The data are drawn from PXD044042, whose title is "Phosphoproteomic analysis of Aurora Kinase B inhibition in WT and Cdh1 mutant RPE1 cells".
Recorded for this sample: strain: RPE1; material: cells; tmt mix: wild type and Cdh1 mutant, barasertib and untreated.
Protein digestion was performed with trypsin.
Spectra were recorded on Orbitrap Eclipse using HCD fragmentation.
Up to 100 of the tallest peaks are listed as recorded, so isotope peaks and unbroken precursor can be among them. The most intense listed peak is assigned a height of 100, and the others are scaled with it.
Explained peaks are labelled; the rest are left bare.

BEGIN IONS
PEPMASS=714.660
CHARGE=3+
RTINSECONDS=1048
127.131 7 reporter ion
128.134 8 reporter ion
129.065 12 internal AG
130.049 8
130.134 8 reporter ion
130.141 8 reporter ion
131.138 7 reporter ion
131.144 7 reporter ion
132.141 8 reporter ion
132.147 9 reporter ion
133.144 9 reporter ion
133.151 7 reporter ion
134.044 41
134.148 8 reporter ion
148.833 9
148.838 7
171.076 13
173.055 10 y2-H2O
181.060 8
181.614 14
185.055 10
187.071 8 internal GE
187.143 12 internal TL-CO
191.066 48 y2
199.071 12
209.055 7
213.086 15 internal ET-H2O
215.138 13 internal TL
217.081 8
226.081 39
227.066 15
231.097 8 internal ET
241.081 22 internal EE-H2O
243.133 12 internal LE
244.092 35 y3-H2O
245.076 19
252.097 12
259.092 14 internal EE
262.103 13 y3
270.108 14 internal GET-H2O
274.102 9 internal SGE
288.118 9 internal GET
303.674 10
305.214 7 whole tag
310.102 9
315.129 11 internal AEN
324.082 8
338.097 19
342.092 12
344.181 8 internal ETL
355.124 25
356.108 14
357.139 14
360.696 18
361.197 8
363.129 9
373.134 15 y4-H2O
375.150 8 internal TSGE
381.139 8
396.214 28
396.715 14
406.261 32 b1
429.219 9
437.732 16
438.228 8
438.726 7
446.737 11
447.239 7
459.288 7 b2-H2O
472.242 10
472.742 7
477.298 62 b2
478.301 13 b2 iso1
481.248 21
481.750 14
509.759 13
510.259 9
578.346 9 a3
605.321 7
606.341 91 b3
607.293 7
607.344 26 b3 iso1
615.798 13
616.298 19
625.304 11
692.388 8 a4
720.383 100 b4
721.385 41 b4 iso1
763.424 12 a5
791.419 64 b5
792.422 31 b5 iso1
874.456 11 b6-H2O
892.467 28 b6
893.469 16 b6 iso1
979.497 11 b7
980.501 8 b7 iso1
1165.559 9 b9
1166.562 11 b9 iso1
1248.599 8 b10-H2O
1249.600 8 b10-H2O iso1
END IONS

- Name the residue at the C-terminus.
  D (aspartate).

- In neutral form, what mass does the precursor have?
  2140.958 Da, where the mass equals 3 times (m/z − 1.00728).

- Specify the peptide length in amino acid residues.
  It contains 18 residues.

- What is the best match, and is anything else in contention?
  (+304.21)-TAENATSGETLEENEAGD, probability 0.99

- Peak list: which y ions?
  y2 and y3.

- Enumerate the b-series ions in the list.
  b1, b2, b3, b4, b5, b6, b7 and b9.